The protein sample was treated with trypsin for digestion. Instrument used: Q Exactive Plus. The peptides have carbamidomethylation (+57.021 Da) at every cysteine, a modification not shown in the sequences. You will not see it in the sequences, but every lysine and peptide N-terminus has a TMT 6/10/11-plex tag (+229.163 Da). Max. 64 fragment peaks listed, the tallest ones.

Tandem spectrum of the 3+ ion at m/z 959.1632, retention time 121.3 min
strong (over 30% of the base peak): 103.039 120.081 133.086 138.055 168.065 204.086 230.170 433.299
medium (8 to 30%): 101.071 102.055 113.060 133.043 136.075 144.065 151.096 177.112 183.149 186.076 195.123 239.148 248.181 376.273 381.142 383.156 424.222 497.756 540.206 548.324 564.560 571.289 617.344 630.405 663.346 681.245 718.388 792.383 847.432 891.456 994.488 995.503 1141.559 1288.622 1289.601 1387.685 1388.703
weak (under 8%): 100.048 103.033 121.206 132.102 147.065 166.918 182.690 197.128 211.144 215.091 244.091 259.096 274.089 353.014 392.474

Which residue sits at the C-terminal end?
Lysine (K).

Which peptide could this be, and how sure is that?
GTTQTEFFFVIDQLQVEDDGK
How sure: very strong, 99%
Close rivals: none close

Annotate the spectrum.
mz,ion
101.071,immonium Q
102.055,immonium E
120.081,immonium F
230.170,tag ion
376.273,y1+
433.299,y2+
548.324,y3+
617.344,b4+
663.346,y4+
718.388,b5+
792.383,y5+
847.432,b6+
891.456,y6+
994.488,b7+
1141.559,b8+
1288.622,b9+
1387.685,b10+